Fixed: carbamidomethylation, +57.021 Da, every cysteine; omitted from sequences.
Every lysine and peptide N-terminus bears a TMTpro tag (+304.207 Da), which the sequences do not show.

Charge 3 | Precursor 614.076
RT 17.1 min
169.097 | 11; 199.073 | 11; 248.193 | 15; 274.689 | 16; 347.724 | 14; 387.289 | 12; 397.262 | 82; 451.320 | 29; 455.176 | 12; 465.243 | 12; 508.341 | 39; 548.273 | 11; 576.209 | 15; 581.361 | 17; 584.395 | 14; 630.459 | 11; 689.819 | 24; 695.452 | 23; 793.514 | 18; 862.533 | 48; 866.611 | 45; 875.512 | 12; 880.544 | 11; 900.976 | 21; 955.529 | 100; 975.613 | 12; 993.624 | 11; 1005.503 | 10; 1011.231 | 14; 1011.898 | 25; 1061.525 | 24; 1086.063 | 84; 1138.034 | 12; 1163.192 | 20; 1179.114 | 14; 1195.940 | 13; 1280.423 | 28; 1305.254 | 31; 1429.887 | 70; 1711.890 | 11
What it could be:
  YILVSLILLGK (0.99)
Elemental formula: C77[13C]14H156N14[15N]4O20 | Theoretical neutral mass: 1839.2094 Da | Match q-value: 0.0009 | Source protein: COP9 signalosome complex subunit 3 (COPS3, Q9UNS2) | Location: 227-237 | Observed mass: 1839.206 Da | Residues the ladder does not order: Y1-I2, L3-V4
Peak labels: 451.320 -> y1; 508.341 -> y2; 581.361 -> b2; 793.514 -> b4; 862.533 -> b5-H2O; 880.544 -> b5; 975.613 -> b6-H2O; 993.624 -> b6

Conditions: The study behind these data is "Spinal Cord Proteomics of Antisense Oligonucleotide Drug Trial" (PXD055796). Material from Homo sapiens was analysed. Enzyme: trypsin. Mass spectrometer: Orbitrap Astral. Fragmentation method: HCD.